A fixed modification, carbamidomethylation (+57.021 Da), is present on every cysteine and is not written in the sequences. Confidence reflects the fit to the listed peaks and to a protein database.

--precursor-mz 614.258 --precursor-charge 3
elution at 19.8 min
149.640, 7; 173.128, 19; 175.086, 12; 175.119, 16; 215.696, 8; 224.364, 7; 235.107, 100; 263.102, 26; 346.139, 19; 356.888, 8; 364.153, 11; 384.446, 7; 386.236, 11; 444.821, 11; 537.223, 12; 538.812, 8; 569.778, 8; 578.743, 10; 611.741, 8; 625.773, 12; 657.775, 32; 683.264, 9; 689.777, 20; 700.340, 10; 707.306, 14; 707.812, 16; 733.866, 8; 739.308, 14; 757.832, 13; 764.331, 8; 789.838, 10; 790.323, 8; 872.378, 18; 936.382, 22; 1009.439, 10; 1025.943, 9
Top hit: DFTVSAM(ox)HGDM(ox)EQGQR (confidence 90%)
Modified residues: oxidation on M7 and oxidation on M11
Theoretical neutral mass: 1839.7516 Da
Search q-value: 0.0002
Taxon: Aspergillus brasiliensis
Matched peaks:
ion	m/z
y1	175.119
y6	764.331
y8	936.382
y9²⁺	537.223
y12²⁺	689.777
y13²⁺	739.308
y14²⁺	789.838
b2	263.102
b3	364.153
y6-CH4SO	700.340
y9-CH4SO	1009.439
y12-CH4SO²⁺	657.775
y14-CH4SO²⁺	757.832
b3-H2O	346.139
a2	235.107

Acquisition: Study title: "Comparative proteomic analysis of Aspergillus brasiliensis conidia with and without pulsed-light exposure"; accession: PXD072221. The specimen is from Aspergillus brasiliensis CBS 101740. Experimental condition: strain: CBS 101740; material: conidia; treatment: untreated control; dose: 0 J/cm2. Digested with trypsin. Note that the instrument was Q Exactive HF.